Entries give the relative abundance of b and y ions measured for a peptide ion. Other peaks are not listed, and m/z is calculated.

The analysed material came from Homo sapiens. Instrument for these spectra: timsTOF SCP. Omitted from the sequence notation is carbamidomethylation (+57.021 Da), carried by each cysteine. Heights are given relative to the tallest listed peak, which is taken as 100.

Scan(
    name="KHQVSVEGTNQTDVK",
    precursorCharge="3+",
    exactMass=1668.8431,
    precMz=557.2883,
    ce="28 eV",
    mass_to_charge=[679.389,808.431,404.719,290.664,604.805,483.754,496.238,762.376,862.427,246.181,352.682,704.357,580.320,462.256,493.288,805.405,394.220,991.469,590.314,966.500,712.842],
    rel_int=[100,91,88,86,83,70,65,63,61,56,55,55,50,44,40,30,27,26,25,16,6],
    label=["b6","b7","b7 2+","b5 2+","b11 2+","b9 2+","y9 2+","b14 2+","y8","y2","y6 2+","y6","b5","y4","b4","y7","b3","y9","y5","b9","b13 2+"]
)

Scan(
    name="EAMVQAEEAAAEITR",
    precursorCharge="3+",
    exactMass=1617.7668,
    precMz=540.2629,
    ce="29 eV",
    mass_to_charge=[660.367,589.330,731.405,389.251,518.293,759.334,431.196,630.292,330.687,959.414,559.254,201.087,332.127,276.167,860.447,989.490,888.377],
    rel_int=[100,91,88,88,83,77,70,68,67,65,61,56,49,41,37,30,27],
    label=["y6","y5","y7","y3","y4","b7","b4","b6","y6 2+","b9","b5","b2","b3","y2","y8","y9","b8"]
)

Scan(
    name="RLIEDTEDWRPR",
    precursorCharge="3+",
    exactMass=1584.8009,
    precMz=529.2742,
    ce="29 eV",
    mass_to_charge=[307.680,480.238,270.192,365.193,658.815,627.346,383.277,602.273,537.752,972.463,657.826,858.422,614.352,715.357,1074.496,857.436,512.319,729.379,272.172,728.394],
    rel_int=[100,77,31,30,28,25,24,23,23,21,18,17,16,16,16,14,14,12,12,12],
    label=["y4 2+","y7 2+","b2","y5 2+","y10 2+","b5","b3","y9 2+","y8 2+","b8","b10 2+","y6","y4","y11 2+","y8","b7","b4","y5","y2","b6"]
)

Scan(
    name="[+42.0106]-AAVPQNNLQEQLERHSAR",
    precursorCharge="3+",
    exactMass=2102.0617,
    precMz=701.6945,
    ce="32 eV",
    mass_to_charge=[910.462,284.160,498.770,683.863,861.935,333.188,755.391],
    rel_int=[100,96,82,76,64,51,51],
    label=["y15 2+","b3","y8 2+","y11 2+","y14 2+","y3","y6"]
)

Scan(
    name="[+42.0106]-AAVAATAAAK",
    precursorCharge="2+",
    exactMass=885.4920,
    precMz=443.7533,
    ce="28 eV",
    mass_to_charge=[461.272,603.346,360.224,702.414,284.160,532.309,773.452,355.198],
    rel_int=[100,100,60,59,56,44,33,6],
    label=["y5","y7","y4","y8","b3","y6","y9","b4"]
)

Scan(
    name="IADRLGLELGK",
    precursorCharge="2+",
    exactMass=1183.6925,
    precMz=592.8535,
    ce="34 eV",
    mass_to_charge=[868.489,317.218,456.257,1038.594,204.134,616.366,446.261,626.362,739.446,885.552,559.345,569.341,981.573,1071.616,1000.579],
    rel_int=[100,46,32,31,30,30,25,24,23,23,23,18,16,12,7],
    label=["b8","y3","b4","b10","y2","y6","y4","b6","b7","y8","y5","b5","b9","y10","y9"]
)

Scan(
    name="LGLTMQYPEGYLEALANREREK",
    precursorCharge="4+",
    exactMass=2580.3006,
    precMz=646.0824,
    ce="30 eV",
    mass_to_charge=[644.344,774.910,839.431,807.407,887.958,746.399,508.286,543.804,1033.519,969.489,1090.524,608.326,516.285,284.197,664.868,432.257,385.245,1033.502,416.225],
    rel_int=[100,66,58,55,53,49,45,43,40,38,36,36,34,32,31,29,26,23,21],
    label=["b6","y13 2+","y14 2+","b7","y15 2+","y12 2+","y8 2+","y9 2+","y17 2+","y16 2+","b10","y10 2+","b5","b3","y11 2+","y3","b4","b9","y6 2+"]
)

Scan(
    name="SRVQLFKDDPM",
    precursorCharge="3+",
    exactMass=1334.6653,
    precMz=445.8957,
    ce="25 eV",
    mass_to_charge=[593.814,487.775,471.267,545.288,584.352,343.209,605.260,731.420,752.328],
    rel_int=[100,92,86,78,74,64,45,35,16],
    label=["b10 2+","b8 2+","b4","b9 2+","b5","b3","y5","b6","y6"]
)

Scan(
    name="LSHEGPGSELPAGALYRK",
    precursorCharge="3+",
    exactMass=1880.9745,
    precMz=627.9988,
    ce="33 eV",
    mass_to_charge=[438.259,707.420,579.361,708.386,778.457,447.701,466.277,467.225,875.510,338.182,678.321,650.398,894.395],
    rel_int=[100,78,74,72,71,70,65,65,64,59,52,38,29],
    label=["y8 2+","y6","y4","y14 2+","y7","b9 2+","y3","b4","y8","b3","b7","y5","b9"]
)

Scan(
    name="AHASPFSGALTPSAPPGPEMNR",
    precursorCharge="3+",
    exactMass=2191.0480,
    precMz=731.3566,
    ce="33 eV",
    mass_to_charge=[520.762,449.216,897.425,367.172,470.238,826.384,576.777,484.735,413.696,289.162,612.804,703.319,648.323,400.690,627.301,755.347,800.372,1295.638,1152.547,968.462,939.468,611.294,1055.494,698.326,1040.516,1224.601,646.298,1253.594],
    rel_int=[100,90,86,77,69,65,52,51,45,45,42,42,40,35,35,34,31,29,28,27,24,23,23,22,20,16,11,8],
    label=["b11 2+","y8 2+","y8","b4","b10 2+","b9","y11 2+","y9 2+","b9 2+","y2","b13 2+","y6","b14 2+","y7 2+","y12 2+","b8","y7","b14","y11","y9","b10","b6","y10","b7","b11","b13","y5","y12"]
)

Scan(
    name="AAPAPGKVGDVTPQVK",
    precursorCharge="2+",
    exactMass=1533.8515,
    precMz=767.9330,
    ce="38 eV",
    mass_to_charge=[240.134,572.340,593.341,471.293,408.224,671.409,1127.642,1064.573,1224.695,692.409],
    rel_int=[100,59,57,51,48,43,38,29,18,14],
    label=["b3","y5","b7","y4","b5","y6","y11","b12","y12","b8"]
)

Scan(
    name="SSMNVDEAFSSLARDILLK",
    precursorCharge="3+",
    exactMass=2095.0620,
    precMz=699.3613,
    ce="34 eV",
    mass_to_charge=[789.430,895.986,731.917,420.155,558.343,1262.747,631.877,260.197,486.365,757.493,961.506,763.293,1028.646,667.396,941.614,306.112,1115.678,834.330,838.965,519.223],
    rel_int=[100,65,53,52,49,47,45,41,40,39,37,35,35,34,34,31,25,24,24,20],
    label=["y14 2+","y16 2+","y13 2+","b4","y10 2+","y11","y11 2+","y2","y4","y6","y17 2+","b7","y9","y12 2+","y8","b3","y10","b8","y15 2+","b5"]
)

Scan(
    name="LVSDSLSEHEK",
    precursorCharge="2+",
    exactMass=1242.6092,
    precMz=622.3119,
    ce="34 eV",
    mass_to_charge=[542.257,1031.464,944.432,702.367,300.192,629.289,968.468,413.214,615.335,829.405,742.373],
    rel_int=[100,90,83,80,76,69,60,59,59,51,36],
    label=["y4","y9","y8","b7","b3","y5","b9","y3","b6","y7","y6"]
)